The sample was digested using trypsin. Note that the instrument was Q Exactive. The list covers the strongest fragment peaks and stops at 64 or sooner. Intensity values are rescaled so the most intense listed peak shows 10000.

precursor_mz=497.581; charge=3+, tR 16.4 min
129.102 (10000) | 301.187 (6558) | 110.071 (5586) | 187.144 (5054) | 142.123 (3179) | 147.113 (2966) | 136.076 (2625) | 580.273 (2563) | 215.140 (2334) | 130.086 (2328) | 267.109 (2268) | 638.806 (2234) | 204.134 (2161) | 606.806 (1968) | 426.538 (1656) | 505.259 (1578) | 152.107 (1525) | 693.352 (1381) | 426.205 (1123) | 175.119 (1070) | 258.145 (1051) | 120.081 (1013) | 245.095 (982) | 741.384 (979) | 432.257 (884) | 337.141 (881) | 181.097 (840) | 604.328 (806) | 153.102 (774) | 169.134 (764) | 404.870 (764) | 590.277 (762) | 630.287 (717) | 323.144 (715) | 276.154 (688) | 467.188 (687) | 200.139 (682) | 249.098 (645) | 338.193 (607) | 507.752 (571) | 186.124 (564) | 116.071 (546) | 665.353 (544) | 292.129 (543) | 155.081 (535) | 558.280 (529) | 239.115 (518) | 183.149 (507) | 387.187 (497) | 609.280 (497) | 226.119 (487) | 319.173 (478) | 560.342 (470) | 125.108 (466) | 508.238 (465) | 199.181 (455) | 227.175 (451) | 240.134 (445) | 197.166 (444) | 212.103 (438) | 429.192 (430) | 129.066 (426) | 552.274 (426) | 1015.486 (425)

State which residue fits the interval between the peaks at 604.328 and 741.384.
Observed 137.056, residue mass 137.059, matched to histidine (H).

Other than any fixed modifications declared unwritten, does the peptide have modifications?
Yes, this peptide has oxidation on M4.

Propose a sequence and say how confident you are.
LTPM[Oxidation]QYHVTQEK (confidence 99%)

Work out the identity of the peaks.
| m/z | ion |
|---|---|
| 110.07 | H immonium |
| 129.10 | y(1)-H2O |
| 130.09 | y(1)-NH3 |
| 136.08 | Y immonium |
| 147.11 | y(1) |
| 187.14 | a(2) |
| 215.14 | b(2) |
| 258.15 | y(2)-H2O |
| 276.15 | y(2) |
| 387.19 | y(3)-NH3 |
| 426.21 | y(10)^3 |
| 426.54 | y(10)^3 13C |
| 505.26 | y(4) |
| 507.75 | y(8)-H2O^2 |
| 508.24 | y(8)-NH3^2 |
| 558.28 | y(9)-CH4SO^2 |
| 590.28 | y(9)^2 |
| 604.33 | y(5) |
| 606.81 | y(10)-CH4SO^2 |
| 630.29 | y(10)-NH3^2 |
| 638.81 | y(10)^2 |
| 741.38 | y(6) |
| 1015.49 | y(8)-NH3 |